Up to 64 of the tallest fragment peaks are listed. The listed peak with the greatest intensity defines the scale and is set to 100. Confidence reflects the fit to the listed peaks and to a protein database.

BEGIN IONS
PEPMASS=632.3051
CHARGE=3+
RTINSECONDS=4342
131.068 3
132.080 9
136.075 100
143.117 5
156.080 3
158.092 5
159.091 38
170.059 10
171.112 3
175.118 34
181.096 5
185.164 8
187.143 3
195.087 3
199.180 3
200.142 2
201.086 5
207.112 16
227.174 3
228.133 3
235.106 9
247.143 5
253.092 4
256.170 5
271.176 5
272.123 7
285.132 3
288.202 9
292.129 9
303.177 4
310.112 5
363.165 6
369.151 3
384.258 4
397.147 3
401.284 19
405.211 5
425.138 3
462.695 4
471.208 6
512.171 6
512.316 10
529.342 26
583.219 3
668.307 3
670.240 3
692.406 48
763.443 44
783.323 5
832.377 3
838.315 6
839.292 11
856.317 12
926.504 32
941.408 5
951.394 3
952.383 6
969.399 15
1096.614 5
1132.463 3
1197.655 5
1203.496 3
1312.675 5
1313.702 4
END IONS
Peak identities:
m/z 175.118: y_1 +R
m/z 288.202: y_2 +L
m/z 401.284: y_3 +L
m/z 529.342: y_4 +Q
m/z 692.406: y_5 +Y
m/z 763.443: y_6 +A
m/z 926.504: y_7 +Y
m/z 1096.614: y_9 +GI
m/z 1197.655: y_10 +T
m/z 1312.675: y_11 +D
m/z 583.219: b_5
m/z 856.317: b_8 +DTG
m/z 969.399: b_9 +I
m/z 1132.463: b_10 +Y
m/z 1203.496: b_11 +A
m/z 158.092: y_1-NH3
m/z 271.176: y_2-NH3
m/z 384.258: y_3-NH3
m/z 512.316: y_4-NH3
m/z 838.315: b_8-H2O
m/z 951.394: b_9-H2O
m/z 941.408: a_9
m/z 143.117: int(GI-CO)
m/z 171.112: int(GI)
m/z 195.087: int(GH)
m/z 199.180: int(LL-CO)
m/z 207.112: int(YA-CO)
m/z 227.174: int(LL)
m/z 235.106: int(YA)
m/z 253.092: int(HD)
m/z 292.129: int(YQ)
m/z 310.112: int(DGH)
m/z 363.165: int(AYQ)
m/z 397.147: int(SDGH)
m/z 405.211: int(YQL)
m/z 425.138: int(DGHD)
m/z 136.075: Imm-Y
m/z 159.091: Imm-W
Candidates:
#1 WSDGHDTGIYAYQLLR, almost certain
Modified residues: none | Elemental formula: C86H123N23O26 | Explained intensity: 80% | Stretches of unproven order: W1-H5

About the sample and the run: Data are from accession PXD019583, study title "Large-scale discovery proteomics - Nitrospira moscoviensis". Organism: Nitrospira moscoviensis. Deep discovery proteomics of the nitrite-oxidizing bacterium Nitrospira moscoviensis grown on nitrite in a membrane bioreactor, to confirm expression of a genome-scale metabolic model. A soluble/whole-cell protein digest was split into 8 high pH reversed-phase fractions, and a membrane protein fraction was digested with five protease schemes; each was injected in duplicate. Recorded for this sample: run type: fraction series; strain: M-1; genome: NZ_CP011801.1; material: cells; medium: NOB mineral salts medium with nitrite; setting: membrane bioreactor, steady state; extract: soluble protein fraction, high pH reversed-phase fractionated; fraction: high pH fraction 6. The protease used was trypsin. Instrument: Q Exactive.